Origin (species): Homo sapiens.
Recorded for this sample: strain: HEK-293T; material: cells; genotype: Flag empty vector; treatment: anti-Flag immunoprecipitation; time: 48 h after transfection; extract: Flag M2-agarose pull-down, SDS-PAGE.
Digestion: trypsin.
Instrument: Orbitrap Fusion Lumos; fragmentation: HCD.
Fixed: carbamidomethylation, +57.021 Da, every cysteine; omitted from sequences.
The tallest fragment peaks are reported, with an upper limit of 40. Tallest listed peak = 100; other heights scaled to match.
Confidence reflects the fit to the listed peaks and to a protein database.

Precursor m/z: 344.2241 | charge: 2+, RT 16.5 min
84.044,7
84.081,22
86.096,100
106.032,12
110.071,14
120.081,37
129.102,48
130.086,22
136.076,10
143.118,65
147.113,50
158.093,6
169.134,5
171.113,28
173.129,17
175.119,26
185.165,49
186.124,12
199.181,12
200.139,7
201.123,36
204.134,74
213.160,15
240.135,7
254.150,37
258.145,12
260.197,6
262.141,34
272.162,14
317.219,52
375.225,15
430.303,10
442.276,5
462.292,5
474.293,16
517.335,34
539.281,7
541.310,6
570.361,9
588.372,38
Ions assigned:
mz,ion
147.11,y1
204.13,y2
317.22,y3
430.30,y4
517.34,y5
588.37,y6
171.11,b2
258.15,b3
129.10,y1-18
130.09,y1-17
186.12,y2-18
570.36,y6-18
240.14,b3-18
143.12,a2
173.13,int SL-28
201.12,int SL
254.15,int ASL-18
272.16,int ASL
84.08,K-17 immonium
86.10,L/I immonium
Proposed peptides:
- VASLLGK | 99%
Mods: none
Molecular formula: C31H58N8O9
Calculated mass: 686.4327 Da
Mass error: +1.4 ppm
Share of listed intensity explained: 70%
Bond coverage: 6 of 6
Protein match: Ankycorbin (RAI14, Q9P0K7)
Protein's organism: Homo sapiens
Order not fixed by the main ion series: none